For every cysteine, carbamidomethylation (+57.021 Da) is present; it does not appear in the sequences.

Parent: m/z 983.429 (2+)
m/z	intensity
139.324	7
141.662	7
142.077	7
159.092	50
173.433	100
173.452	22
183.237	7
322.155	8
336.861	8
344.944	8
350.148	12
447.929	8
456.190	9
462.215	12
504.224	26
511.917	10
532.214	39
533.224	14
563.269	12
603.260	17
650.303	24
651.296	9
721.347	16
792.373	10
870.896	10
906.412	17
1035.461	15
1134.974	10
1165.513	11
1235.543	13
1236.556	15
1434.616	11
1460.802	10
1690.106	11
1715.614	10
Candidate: (pyro)-QAYWAQAEENAASTEEGK
Confidence: 99%
Modified residues: cyclisation to pyroglutamate on the N-terminus
Molecular formula: C84H120N22O33
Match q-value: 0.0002
Source protein: Protein chibby homolog 2 (Cby2, Q32MG2)
Location: 262-279
Organism: Mus musculus
Order not shown by the fragments: Q1-W4, A7-E8, E15-K18
Identified fragments:
139.324	7	none
141.662	7	none
142.077	7	none
159.092	50	immonium W
173.433	100	none
173.452	22	none
183.237	7	none
322.155	8	internal-YW-CO
336.861	8	none
344.944	8	none
350.148	12	internal-YW
447.929	8	none
456.190	9	none
462.215	12	y4
504.224	26	a4
511.917	10	none
532.214	39	b4
533.224	14	none
563.269	12	y5
603.260	17	b5
650.303	24	y6
651.296	9	none
721.347	16	y7
792.373	10	y8
870.896	10	none
906.412	17	y9
1035.461	15	y10
1134.974	10	none
1165.513	11	none
1235.543	13	y12
1236.556	15	y12 isotope
1434.616	11	y14
1460.802	10	none
1690.106	11	none
1715.614	10	none

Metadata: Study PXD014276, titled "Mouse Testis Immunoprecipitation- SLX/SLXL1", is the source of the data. Source species: Mus musculus. The protein sample was treated with trypsin for digestion. Method used for fragmentation: HCD.